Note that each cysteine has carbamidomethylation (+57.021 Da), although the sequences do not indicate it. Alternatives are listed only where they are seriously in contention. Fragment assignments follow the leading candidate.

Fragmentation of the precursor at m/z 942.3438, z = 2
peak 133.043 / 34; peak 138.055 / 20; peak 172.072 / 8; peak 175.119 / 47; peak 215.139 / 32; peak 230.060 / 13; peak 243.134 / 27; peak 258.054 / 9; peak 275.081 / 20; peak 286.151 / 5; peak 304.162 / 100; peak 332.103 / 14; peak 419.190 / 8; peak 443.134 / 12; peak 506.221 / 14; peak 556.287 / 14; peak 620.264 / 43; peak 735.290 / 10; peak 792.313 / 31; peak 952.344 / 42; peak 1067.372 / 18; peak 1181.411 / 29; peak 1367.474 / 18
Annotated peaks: 304.162 -> y2, 175.119 -> y1, 620.264 -> y5, 952.344 -> y8, 133.043 -> C(cam) immonium, 215.139 -> a2, 792.313 -> y7, 1181.411 -> y10, 243.134 -> b2, 275.081 -> internal CN, 1367.474 -> y12, 1067.372 -> y9, 332.103 -> internal CNG, 506.221 -> y4, 735.290 -> y6, 172.072 -> internal NG, 419.190 -> y3, 286.151 -> y2-H2O
Suggested sequence: LECNGENDCGDNSDER, 99%
Calculated mass: 1882.6694 Da
Precursor error: +1.9 ppm
Intensity explained: 88%
Protein: Complement component C6 (C6, A0A5F5PZ48)
Location: 176-191

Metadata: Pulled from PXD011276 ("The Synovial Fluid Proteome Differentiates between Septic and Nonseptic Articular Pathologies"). The origin of the sample is Equus caballus. The study profiles the equine synovial fluid proteome to find protein markers that separate septic from non-septic joint disease, and osteoarthritis from osteochondrosis. Synovial fluid from clinically diagnosed horses and from healthy abattoir joints was compared by label-free quantitative proteomics. The runs here cover the healthy, osteoarthritis and osteochondrosis groups. The digesting enzyme was trypsin. MS used: Q Exactive.